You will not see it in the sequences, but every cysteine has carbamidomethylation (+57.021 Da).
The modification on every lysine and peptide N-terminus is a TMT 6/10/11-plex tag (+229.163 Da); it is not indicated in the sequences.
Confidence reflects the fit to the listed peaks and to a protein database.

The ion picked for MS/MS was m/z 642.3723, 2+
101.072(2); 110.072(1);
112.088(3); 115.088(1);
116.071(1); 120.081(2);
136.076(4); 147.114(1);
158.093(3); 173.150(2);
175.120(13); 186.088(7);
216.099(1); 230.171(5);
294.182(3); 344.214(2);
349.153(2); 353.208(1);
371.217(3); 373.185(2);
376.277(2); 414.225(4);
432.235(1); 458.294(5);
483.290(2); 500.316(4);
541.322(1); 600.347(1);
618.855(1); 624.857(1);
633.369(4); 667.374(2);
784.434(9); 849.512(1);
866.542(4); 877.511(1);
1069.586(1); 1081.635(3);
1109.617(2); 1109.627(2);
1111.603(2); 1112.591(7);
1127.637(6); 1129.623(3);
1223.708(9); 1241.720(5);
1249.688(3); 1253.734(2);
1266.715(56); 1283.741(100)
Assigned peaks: 175.120 is y1 +R; 600.347 is y5; 784.434 is y7 +PS; 344.214 is b1 +N; 500.316 is b2 +R; 1109.627 is b8; 158.093 is y1-NH3; 373.185 is y3-NH3; 483.290 is b2-NH3; 667.374 is b4-NH3; 877.511 is b6-NH3; 1081.635 is a8; 633.369 is precursor-H2O²⁺; 1283.741 is precursor; 101.072 is imm Q; 112.088 is imm R-NH3; 230.171 is intact tag
Ranked matches: {"NRPSPISQR": "good"}
Elemental formula: C51[13C]4H95N18[15N]O16
Protein: Transcription termination/antitermination protein NusG (nusG, Q0K601)
Location: 110-118
Protein's organism: Cupriavidus necator
Measured neutral mass: 1282.730 Da

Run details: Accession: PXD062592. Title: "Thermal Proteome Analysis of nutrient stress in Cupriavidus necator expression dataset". Species sampled: Cupriavidus necator H16. Sample conditions: strain: H16; material: cells. Peptides were produced with trypsin as the protease. MS instrument: Q Exactive. Multiply charged fragments may be listed at their singly charged m/z, since the data were charge-deconvoluted.